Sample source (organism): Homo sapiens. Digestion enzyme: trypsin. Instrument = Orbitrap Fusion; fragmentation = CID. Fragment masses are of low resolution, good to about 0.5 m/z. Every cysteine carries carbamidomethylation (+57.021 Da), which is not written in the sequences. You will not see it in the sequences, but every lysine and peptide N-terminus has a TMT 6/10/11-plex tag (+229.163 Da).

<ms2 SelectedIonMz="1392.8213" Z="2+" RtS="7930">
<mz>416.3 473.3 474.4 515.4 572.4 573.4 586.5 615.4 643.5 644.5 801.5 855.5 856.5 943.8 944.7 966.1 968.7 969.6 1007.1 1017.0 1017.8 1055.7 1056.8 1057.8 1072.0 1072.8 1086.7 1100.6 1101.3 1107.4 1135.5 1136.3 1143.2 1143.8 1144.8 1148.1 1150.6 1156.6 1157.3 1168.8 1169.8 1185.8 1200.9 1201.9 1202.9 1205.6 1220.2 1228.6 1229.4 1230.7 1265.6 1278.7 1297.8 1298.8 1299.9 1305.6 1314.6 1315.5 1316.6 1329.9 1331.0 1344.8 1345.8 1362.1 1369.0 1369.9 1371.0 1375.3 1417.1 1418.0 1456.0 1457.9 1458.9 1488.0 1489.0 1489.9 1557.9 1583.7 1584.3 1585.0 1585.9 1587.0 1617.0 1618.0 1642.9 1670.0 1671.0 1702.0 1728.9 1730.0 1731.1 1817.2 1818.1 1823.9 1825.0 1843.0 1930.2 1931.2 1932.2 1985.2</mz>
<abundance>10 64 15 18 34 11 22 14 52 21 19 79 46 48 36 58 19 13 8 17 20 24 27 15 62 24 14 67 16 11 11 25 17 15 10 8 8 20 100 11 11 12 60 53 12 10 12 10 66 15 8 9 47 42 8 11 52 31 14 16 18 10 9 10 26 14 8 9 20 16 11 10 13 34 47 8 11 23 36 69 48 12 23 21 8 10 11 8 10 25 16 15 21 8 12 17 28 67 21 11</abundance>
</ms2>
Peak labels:
ion	m/z
b(2)	416.3
y(2)	473.3
y(2) isotope	474.4
b(3)	515.4
b(4)	572.4
b(4) isotope	573.4
y(3)	586.5
a(5)	615.4
b(5)	643.5
b(5) isotope	644.5
b(7)	855.5
b(7) isotope	856.5
y(4)	943.8
y(4) isotope	944.7
y(14)^2+	966.1
b(8)	968.7
b(8) isotope	969.6
b(9)	1055.7
y(5)	1056.8
y(5) isotope	1057.8
y(16)^2+	1072.0
y(17)^2+	1107.4
y(6)	1143.8
y(6) isotope	1144.8
b(10)-H2O	1150.6
b(10)	1168.8
y(7)	1200.9
y(7) isotope	1201.9
b(11)	1297.8
b(11) isotope	1298.8
y(8)	1329.9
y(9)	1417.1
y(9) isotope	1418.0
b(13)	1456.0
y(10)	1488.0
b(14)	1585.0
b(14) isotope	1585.9
y(11)	1617.0
y(11) isotope	1618.0
b(16)	1728.9
y(12)	1730.0
y(12) isotope	1731.1
y(13)	1817.2
y(13) isotope	1818.1
b(17)-H2O	1823.9
y(14)	1930.2
Top candidate: VSVGAPDLSLEASEGSIKLPK [99%]
Calculated monoisotopic mass: 2783.6253 Da
Error: +1.0 ppm
Matched intensity: 55%
Backbone bonds with an ion: 17 of 20
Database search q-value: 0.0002
Protein's organism: Homo sapiens
Residues the ladder does not order: V1-S2, P6-D7, P20-K21